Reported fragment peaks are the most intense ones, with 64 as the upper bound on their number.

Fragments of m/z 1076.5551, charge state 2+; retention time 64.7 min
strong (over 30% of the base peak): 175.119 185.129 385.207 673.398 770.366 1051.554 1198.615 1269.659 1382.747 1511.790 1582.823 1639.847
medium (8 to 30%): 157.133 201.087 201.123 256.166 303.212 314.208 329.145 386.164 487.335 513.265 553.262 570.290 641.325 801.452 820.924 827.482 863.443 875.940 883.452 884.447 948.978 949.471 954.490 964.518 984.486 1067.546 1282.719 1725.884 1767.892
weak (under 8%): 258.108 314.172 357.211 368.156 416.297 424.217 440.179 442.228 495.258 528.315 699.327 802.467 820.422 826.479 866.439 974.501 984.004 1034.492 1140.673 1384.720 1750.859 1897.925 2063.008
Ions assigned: {"175.12": "y1 +R", "303.21": "y2 +K", "416.30": "y3 +L", "487.34": "y4 +A", "673.40": "y6 +GE", "801.45": "y7 +Q", "964.52": "y8 +Y", "1051.55": "y9 +S", "1198.62": "y10 +F", "1269.66": "y11 +A", "1382.75": "y12 +L", "1511.79": "y13 +E", "1582.82": "y14 +A", "1639.85": "y15 +G", "820.42": "y15^2", "1767.89": "y16 +Q", "884.45": "y16^2", "948.98": "y17^2 +E", "984.49": "y18^2 +A", "185.13": "b2 +AL", "256.17": "b3 +A", "385.21": "b4 +E", "513.27": "b5 +Q", "570.29": "b6 +G", "641.33": "b7 +A", "770.37": "b8 +E", "883.45": "b9 +L", "954.49": "b10 +A", "1750.86": "y16-17", "875.94": "y16-17^2", "495.26": "b5-18", "553.26": "b6-17", "157.13": "a2", "357.21": "a4", "1067.55": "parent-18^2", "201.09": "int AE", "258.11": "int EQ", "314.17": "int LAE", "329.15": "int AEQ", "386.16": "int AEQG", "442.23": "int LAEQ", "949.47": "y17^2 isotope"}
Peptide call: ALAEQGAELAFSYQGEALKR
Conf.: very strong
Mods: none
Calculated mass: 2151.0960 Da
Matched intensity: 86%
Bonds covered: 17 of 19
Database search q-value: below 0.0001
Protein: Enoyl-[acyl-carrier-protein] reductase [NADH] (Pden_0857, A1B0C5)
Position in protein: 33-52
Taxon: Paracoccus denitrificans
Precursor neutral mass: 2151.096 Da
Order not fixed by the main ion series: A1-L2, G15-E16

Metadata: Material from Paracoccus denitrificans SD1 was analysed. Sample conditions: material: cells. The digest was prepared with trypsin. For these measurements the instrument was Orbitrap Exploris 480 and fragmentation was done by HCD.